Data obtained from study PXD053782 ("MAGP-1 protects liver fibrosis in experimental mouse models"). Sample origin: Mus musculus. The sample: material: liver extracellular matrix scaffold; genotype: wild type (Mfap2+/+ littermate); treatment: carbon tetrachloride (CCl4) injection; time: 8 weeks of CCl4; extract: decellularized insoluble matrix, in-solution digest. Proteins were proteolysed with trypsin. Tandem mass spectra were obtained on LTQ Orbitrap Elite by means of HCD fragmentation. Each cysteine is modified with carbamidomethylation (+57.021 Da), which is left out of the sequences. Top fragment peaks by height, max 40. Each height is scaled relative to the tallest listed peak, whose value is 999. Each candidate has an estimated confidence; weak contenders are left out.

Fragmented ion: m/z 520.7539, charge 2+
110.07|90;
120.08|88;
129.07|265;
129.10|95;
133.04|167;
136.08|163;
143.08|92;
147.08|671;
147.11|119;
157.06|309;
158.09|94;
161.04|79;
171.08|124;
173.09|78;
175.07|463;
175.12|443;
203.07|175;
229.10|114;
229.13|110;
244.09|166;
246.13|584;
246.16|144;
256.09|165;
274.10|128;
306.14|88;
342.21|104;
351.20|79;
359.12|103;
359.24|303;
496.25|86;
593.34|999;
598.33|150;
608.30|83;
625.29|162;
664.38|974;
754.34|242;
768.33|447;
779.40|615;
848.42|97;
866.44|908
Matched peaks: y5 593.34; y6 664.38; y8 866.44; a2 147.08; y7 779.40; b2 175.07; y1 175.12; b2-H2O 157.06; y3 359.24; int SD 203.07; b3-H2O 244.09; int SDA-H2O 256.09; imm(Y) 136.08; y2 246.16; int SDA 274.10; y2-NH3 229.13; y3-NH3 342.21; b4-H2O 359.12; y8-H2O 848.42; y1-NH3 158.09; int AA 143.08; int AAY 306.14
Peptide: SSSDAAYLAR
P(correct): 99%
Calculated mass: 1039.4934 Da
Bonds covered: 7 of 9
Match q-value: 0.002
Protein match: 3-ketoacyl-CoA thiolase, mitochondrial (Acaa2, Q8BWT1)
Residues: 62-71
Protein's organism: Mus musculus
Stretches of unproven order: A6-Y7